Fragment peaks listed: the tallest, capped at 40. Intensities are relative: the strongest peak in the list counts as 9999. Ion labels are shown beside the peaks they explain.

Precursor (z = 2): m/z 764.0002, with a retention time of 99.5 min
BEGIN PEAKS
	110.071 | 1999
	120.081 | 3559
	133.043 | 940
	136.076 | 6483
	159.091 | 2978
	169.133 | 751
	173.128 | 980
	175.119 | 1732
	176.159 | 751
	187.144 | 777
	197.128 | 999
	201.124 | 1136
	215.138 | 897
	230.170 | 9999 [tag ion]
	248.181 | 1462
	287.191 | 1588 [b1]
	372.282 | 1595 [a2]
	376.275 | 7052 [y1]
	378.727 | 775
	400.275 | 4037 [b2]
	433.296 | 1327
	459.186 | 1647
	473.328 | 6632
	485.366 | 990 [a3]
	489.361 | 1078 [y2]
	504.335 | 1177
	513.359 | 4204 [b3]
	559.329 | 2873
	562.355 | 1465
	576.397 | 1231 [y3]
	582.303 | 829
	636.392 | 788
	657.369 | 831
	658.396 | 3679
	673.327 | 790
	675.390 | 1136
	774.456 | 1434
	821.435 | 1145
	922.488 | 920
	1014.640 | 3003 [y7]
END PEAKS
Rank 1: [+229.1629]-GLLPVLESLK[+229.1629]
Estimated confidence: 0.99
Next best: n/a
Modified residues: a TMT 6/10/11-plex tag on the N-terminus and a TMT 6/10/11-plex tag on K10; Calculated mass: 1525.9849 Da; Error: +0.6 ppm; Matched intensity: 40%; Backbone bonds with an ion: 6 of 9; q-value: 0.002; Protein match: Apolipoprotein A-I (APOA1, P15497); Precursor neutral mass: 1525.986 Da; Specificity: one end was not made by the enzyme; Residues whose order the peaks leave open: P4-E7

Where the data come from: Sample organism: Bos taurus. Conditions of this sample: material: serum; time: 12-24 h after calving; mixed groups: retained placenta and physiologic puerperium samples plus pooled internal standard. The proteins had been digested by trypsin. The instrument was Q Exactive.